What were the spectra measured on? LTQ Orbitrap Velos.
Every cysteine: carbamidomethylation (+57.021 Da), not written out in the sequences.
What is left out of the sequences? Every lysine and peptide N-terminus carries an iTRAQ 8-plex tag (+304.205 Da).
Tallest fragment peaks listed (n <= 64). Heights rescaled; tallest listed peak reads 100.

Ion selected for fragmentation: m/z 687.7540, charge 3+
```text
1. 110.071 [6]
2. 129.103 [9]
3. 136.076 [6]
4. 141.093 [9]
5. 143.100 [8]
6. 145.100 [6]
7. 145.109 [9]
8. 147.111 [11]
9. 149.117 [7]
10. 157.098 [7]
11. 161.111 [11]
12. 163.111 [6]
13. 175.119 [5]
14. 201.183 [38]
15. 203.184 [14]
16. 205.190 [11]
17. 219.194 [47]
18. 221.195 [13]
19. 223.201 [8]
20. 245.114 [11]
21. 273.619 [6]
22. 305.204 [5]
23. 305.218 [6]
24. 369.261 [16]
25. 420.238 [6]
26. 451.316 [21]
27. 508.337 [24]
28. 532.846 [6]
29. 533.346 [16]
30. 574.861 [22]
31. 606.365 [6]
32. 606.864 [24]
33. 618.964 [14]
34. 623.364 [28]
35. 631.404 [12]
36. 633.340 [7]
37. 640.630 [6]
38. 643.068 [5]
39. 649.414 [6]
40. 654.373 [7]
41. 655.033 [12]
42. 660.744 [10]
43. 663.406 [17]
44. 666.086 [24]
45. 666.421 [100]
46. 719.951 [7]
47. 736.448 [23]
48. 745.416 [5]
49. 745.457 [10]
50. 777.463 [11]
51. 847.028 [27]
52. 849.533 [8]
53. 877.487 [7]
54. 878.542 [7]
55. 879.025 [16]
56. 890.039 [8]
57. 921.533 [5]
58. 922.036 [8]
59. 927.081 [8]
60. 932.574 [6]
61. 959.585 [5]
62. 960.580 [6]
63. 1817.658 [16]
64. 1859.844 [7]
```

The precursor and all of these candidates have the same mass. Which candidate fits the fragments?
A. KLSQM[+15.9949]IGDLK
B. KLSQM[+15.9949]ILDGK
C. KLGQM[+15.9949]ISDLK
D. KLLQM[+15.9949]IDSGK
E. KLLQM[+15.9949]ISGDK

B

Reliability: 99%
Identified fragments:
- 451.316: y_1
- 508.337: y_2
- 623.364: y_3
- 736.448: y_4
- 849.533: y_5
- 369.261: b_1++
- 533.346: b_4++
- 606.864: b_5++
- 663.406: b_6++
- 719.951: b_7++
- 777.463: b_8++
- 932.574: y_6-CH4SO
- 666.421: p-CH4SO+++
- 305.218: whole tag